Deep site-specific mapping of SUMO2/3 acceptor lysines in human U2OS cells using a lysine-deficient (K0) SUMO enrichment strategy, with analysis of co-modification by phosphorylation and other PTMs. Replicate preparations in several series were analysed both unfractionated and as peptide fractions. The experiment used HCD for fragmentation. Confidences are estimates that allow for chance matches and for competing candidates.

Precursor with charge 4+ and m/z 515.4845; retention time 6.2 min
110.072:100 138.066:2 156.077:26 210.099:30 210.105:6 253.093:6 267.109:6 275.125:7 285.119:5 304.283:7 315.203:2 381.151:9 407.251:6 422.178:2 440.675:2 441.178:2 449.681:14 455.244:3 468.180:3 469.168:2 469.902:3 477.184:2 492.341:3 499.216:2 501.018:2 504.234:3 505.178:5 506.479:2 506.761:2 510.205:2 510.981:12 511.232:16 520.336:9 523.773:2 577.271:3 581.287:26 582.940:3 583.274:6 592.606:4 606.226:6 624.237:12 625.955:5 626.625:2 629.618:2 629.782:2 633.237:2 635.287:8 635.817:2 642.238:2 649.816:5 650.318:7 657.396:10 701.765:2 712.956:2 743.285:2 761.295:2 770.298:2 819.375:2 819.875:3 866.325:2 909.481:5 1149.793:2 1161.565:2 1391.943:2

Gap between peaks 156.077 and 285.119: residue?
A difference of 129.042 is observed; it matches glutamate (E), residue mass 129.043.

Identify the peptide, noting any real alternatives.
1. RIHIHHDHDHHSDHEH 0.99

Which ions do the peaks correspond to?
110.072,H immonium
156.077,y1
581.287,b9++
511.232,prec-NH3++++
449.681,y7++
624.237,y5
510.981,prec-H2O++++
657.396,b5
381.151,y6++
520.336,b4
635.287,b15+++
275.125,int(HH)
650.318,b10++ isotope
407.251,b3
267.109,y2-H2O
253.093,int(HD)
606.226,y5-H2O
649.816,b10++
505.178,int(HDHD)
285.119,y2
909.481,b7
468.180,y11+++
455.244,b7++
819.875,b13++ isotope
492.341,a4
701.765,y11++
743.285,y6-H2O
819.375,b13++
761.295,y6
469.168,int(SDHE)
138.066,y1-H2O
441.178,y7-H2O++ isotope
1161.565,b9
440.675,y7-H2O++
477.184,int(DHHS)
770.298,y12++
633.237,y10++
523.773,b8++
422.178,y3

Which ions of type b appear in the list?
b3, b4, b5, b7, b8, b9, b10, b13 and b15.

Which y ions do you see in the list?
y1, y2, y3, y5, y6, y7, y10, y11 and y12.